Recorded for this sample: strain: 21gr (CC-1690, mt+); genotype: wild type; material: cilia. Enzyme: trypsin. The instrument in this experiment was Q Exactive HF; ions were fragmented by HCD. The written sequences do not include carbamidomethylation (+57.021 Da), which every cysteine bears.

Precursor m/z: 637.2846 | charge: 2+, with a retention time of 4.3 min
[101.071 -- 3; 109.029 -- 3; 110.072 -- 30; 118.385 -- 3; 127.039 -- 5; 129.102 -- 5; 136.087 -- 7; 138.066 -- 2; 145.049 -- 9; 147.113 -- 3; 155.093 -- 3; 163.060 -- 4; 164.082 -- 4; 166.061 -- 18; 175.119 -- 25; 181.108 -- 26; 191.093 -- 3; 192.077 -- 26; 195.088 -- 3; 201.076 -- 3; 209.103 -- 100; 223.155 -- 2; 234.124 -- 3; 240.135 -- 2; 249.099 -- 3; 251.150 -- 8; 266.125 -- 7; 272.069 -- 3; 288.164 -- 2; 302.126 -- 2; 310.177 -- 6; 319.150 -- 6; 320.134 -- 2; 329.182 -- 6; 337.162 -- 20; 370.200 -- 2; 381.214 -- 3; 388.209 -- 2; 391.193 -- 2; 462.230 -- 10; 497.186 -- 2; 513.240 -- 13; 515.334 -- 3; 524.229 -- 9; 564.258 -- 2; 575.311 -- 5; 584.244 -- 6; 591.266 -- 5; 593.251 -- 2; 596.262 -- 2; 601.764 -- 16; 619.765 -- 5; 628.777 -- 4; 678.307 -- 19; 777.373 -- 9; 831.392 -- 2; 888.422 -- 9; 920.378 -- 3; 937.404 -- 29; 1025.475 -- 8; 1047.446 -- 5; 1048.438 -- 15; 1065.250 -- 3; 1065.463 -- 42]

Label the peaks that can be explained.
101.071 Q immonium
110.072 H immonium
175.119 y1
181.108 a2
191.093 b2-H2O
209.103 b2
266.125 int(HQ)
319.150 b3-H2O
320.134 b3-NH3
337.162 b3
391.193 y3
462.230 y4
524.229 y9-H2O^2+
593.251 y10-NH3^2+
596.262 b5
601.764 y10^2+
678.307 y6
777.373 y7
920.378 y8-NH3
937.404 y8
1047.446 y9-H2O
1048.438 y9-NH3
1065.463 y9

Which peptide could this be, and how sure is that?
AHQCVSEASER (0.99)

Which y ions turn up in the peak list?
y1, y3, y4, y6, y7, y8, y9 and y10.

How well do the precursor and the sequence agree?
Theoretical m/z 637.2831; mass error +2.3 ppm.

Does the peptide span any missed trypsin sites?
Zero.

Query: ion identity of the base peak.
The peak at m/z 209.103 is b2: the first 2 residues (AH), charge 1+.